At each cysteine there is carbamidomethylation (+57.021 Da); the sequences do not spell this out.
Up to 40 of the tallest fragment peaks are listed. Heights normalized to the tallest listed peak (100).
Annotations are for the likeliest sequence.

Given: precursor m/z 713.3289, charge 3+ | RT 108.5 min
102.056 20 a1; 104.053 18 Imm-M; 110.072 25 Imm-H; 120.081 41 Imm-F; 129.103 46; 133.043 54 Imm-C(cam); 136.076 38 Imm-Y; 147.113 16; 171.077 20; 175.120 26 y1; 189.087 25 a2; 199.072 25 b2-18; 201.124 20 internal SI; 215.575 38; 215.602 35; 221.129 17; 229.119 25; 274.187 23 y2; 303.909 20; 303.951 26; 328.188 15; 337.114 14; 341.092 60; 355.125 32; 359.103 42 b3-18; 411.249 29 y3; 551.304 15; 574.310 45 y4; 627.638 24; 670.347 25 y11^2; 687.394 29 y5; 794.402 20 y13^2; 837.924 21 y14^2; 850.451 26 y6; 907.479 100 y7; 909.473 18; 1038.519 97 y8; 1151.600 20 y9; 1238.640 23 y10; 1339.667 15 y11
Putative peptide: ESCSSTFTSIMGYLYHVR [99%]
Monoisotopic mass: 2136.9609 Da
Mass error: +1.9 ppm
Explained intensity: 66%
Cleavages seen: 13 of 17
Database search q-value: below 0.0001
Measured neutral mass: 2136.965 Da

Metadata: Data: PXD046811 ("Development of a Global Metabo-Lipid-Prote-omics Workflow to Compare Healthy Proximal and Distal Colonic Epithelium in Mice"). Sample source (organism): Mus musculus. The sample: genotype: wild type; health: healthy. Proteins were proteolysed with trypsin. Instrument and fragmentation method: Q Exactive HF-X, HCD.